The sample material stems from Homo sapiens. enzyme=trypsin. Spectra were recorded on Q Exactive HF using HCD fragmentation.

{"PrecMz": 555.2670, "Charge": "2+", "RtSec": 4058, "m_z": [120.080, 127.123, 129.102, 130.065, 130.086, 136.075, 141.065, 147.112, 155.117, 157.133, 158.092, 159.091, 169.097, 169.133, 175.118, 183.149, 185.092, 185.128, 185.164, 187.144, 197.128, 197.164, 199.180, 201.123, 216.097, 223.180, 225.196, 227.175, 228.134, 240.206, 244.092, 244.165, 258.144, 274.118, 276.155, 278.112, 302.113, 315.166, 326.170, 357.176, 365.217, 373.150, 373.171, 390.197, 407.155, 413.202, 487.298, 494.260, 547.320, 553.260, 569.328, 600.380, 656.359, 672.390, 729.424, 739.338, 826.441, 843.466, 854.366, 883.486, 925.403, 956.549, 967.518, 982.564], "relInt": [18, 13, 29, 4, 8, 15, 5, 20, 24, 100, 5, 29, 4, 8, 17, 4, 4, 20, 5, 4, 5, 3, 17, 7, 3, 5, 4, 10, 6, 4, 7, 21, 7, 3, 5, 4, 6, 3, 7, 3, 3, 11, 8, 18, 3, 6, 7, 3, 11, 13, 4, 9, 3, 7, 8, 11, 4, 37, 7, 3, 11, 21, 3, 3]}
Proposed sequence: AIADWYNEK (99%)
Mods: none
Formula: C51H72N12O16
Monoisotopic mass: 1108.5189 Da
Intensity explained: 50%
Cleavages seen: 7 of 8
Protein: RNA-binding protein RO60 (RO60, P10155)
Stretches of unproven order: A1-I2
Fragment annotation: 157.133 (a2) | 159.091 (immonium W) | 129.102 (y1-H2O) | 185.128 (b2) | 147.112 (y1) | 390.197 (y3) | 136.075 (immonium Y) | 553.260 (y4) | 925.403 (y7) | 373.150 (int. ADW) | 739.338 (y5) | 373.171 (y3-NH3) | 130.086 (y1-NH3) | 244.092 (int. NE) | 854.366 (y6) | 258.144 (y2-H2O) | 302.113 (int. DW) | 276.155 (y2) | 278.112 (int. YN) | 274.118 (int. DW-CO) | 216.097 (int. NE-CO) | 407.155 (int. YNE)